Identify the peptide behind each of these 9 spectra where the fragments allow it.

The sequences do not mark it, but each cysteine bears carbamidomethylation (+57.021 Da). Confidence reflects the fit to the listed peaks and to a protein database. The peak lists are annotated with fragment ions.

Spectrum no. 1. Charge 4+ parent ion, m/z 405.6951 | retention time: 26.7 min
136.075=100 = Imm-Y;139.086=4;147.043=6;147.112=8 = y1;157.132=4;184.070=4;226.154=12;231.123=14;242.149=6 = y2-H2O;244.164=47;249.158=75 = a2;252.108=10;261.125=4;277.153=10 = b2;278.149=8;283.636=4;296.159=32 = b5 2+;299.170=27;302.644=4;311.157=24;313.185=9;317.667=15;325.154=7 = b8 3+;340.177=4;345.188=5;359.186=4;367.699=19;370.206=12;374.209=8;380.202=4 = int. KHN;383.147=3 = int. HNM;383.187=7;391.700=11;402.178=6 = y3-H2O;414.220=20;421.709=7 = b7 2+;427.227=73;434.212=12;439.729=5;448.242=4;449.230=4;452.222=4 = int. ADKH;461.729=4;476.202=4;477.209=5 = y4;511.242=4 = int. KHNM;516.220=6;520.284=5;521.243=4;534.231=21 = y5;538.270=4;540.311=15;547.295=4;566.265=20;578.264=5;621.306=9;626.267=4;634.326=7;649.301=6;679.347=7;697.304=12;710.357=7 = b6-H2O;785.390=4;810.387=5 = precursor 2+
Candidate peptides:
#1 YIADKHNMLGGCP[Oxidation]K	30%
#2 another sequence or form	70%

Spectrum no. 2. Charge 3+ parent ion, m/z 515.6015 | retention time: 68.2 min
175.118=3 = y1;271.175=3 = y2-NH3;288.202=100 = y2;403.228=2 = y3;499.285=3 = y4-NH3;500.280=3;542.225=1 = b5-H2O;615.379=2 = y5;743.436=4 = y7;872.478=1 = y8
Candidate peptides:
#1 [Formyl]-AEISMLEGAVLDIR	35%
#2 another sequence or form	65%

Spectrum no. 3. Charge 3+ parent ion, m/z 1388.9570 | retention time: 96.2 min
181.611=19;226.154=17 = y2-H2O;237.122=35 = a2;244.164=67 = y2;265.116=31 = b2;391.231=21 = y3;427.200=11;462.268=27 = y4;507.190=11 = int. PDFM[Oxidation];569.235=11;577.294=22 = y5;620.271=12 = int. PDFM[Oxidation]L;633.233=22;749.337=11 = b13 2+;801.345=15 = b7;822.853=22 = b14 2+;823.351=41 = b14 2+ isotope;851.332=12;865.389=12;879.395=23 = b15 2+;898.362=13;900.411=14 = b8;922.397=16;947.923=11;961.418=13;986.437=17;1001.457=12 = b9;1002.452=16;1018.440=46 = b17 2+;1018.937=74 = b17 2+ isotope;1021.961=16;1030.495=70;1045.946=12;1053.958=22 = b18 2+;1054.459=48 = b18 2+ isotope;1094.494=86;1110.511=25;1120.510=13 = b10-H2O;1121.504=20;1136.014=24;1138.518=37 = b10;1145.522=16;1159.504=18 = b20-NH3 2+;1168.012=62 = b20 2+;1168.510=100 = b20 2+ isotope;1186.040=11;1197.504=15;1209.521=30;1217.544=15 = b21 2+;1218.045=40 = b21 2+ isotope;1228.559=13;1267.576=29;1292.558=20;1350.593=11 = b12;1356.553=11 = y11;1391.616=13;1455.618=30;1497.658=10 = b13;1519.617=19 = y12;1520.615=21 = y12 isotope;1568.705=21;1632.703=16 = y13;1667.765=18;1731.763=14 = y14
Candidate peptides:
#1 TYLNGDHVTHPDFM[Oxidation]LYDALDVVLYMDPM[Dioxidation]CLDAFPK	45%
#2 TYLNGDHVTHPDFM[Oxidation]LYDALDVVLYM[Dioxidation]DPMCLDAFPK	40%
Positional isomers that this scan does not fully resolve.

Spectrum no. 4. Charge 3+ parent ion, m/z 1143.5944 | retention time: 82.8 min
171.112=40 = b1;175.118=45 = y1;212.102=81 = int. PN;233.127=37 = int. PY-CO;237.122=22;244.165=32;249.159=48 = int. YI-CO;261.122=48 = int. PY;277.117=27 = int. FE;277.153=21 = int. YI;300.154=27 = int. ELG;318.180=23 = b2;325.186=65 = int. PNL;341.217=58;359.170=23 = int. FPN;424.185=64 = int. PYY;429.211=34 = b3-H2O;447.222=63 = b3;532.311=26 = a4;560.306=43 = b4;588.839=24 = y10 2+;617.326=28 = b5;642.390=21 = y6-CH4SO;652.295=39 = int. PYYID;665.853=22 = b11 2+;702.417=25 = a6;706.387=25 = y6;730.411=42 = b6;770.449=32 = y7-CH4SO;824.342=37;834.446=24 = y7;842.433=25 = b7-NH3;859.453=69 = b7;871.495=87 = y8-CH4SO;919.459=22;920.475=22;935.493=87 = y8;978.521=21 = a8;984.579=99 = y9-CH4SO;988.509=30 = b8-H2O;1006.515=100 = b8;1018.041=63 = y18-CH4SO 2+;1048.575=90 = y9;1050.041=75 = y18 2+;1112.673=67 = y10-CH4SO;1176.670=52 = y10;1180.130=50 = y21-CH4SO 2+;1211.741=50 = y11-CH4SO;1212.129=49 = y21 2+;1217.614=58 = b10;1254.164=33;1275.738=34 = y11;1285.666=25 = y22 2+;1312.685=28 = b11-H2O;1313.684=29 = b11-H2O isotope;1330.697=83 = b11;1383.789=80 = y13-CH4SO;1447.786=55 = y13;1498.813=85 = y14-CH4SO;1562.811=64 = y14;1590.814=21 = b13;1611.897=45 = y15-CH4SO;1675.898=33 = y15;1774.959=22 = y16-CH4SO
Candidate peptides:
#1 [Acetyl]-KFELGLEFPNLPYYIDGDVKLTQSM[Oxidation]AIIR	90%

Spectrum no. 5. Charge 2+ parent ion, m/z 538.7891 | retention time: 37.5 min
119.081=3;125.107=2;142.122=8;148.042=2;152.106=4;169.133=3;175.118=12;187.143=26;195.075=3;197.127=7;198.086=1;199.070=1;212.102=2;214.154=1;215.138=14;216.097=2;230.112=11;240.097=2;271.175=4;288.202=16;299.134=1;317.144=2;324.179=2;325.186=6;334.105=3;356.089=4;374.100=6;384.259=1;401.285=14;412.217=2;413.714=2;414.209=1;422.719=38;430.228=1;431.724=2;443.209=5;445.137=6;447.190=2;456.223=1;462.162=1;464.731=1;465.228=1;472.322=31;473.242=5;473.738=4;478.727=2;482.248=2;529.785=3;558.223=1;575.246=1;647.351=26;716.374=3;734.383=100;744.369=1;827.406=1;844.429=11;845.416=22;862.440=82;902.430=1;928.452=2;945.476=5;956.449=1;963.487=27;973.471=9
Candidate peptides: none found

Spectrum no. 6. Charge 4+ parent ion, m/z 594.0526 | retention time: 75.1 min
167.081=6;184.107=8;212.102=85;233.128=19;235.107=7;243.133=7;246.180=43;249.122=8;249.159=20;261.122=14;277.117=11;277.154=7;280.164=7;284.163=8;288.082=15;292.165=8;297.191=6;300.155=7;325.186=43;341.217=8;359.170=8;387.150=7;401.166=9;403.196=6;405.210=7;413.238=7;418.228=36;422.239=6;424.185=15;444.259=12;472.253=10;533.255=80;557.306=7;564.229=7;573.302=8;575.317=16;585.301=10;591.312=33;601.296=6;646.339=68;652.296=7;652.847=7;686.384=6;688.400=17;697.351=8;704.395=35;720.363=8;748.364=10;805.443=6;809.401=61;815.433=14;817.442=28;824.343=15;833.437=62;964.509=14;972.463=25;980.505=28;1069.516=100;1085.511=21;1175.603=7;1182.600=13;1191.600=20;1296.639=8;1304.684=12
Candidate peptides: unidentified

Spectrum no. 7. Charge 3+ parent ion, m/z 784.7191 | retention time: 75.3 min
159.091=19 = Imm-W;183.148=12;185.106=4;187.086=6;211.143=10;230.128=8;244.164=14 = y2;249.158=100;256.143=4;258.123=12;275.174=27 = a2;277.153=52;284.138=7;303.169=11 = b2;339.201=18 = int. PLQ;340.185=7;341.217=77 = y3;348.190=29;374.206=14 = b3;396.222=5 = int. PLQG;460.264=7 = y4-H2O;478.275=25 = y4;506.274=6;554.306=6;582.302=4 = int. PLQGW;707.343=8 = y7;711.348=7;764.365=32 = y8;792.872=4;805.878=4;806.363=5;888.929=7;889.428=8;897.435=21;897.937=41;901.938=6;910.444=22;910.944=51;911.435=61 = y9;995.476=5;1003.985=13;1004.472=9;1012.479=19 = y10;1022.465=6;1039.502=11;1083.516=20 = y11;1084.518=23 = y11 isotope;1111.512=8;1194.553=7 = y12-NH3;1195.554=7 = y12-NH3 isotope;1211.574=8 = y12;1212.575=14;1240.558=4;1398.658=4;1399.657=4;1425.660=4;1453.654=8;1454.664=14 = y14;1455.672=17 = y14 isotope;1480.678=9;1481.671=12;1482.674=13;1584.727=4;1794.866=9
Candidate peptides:
#1 [Delta:H(2)C(2)]-YIAWPLQGWQATFGGGDHPPK	60%
#2 another sequence or form	40%

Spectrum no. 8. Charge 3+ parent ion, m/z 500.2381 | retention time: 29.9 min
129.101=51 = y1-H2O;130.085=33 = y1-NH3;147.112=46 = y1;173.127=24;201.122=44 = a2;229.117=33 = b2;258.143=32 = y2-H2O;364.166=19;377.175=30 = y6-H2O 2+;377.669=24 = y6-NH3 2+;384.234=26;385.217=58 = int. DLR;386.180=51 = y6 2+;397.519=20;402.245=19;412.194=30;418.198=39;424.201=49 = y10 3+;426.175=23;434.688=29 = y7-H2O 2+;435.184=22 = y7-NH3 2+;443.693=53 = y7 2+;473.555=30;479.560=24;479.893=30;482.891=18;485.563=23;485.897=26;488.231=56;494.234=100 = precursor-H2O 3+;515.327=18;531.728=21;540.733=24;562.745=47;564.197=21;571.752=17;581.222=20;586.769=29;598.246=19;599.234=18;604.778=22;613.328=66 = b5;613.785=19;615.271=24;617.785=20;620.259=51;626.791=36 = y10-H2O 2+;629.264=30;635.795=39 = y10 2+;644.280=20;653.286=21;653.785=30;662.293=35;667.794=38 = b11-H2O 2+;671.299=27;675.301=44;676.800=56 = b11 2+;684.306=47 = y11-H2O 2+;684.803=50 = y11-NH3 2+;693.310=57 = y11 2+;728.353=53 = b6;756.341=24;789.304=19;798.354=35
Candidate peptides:
#1 LDLRDDKDTIEK and a calcium ion in place of two protons (+37.947 Da), position not fixed by the fragments	40%
#2 another sequence or form	60%

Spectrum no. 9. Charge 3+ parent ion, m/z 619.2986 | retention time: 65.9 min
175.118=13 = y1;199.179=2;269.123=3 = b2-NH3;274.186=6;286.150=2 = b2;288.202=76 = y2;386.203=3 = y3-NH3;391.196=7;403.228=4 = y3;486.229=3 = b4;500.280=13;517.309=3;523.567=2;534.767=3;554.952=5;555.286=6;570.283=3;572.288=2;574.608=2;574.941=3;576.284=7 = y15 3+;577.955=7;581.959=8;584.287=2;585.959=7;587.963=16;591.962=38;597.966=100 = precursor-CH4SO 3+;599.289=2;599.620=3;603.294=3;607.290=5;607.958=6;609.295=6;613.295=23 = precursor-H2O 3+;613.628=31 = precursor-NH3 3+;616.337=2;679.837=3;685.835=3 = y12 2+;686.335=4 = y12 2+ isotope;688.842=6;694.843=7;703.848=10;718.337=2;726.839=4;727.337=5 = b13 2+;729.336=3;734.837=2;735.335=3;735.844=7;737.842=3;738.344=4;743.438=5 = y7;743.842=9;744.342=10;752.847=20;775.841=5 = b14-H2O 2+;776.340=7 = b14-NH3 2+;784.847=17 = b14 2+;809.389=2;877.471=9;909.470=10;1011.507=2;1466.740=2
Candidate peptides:
#1 ERAEISM[Oxidation]LEGAVLDIR + a calcium ion in place of two protons (+37.947 Da) (site open)	40%
#2 another sequence or form	60%

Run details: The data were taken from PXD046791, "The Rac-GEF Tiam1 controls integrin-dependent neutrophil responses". The sample was sourced from Mus musculus. Recorded for this sample: material: neutrophils; treatment: fMLP; bait GST-Rac1-G15A; extract: GST-Rac1-G15A pull-down, high-pH reversed-phase fractions. The peptides result from digestion with trypsin. The peptide ions were fragmented by HCD; the mass spectrometer was Orbitrap Fusion Lumos.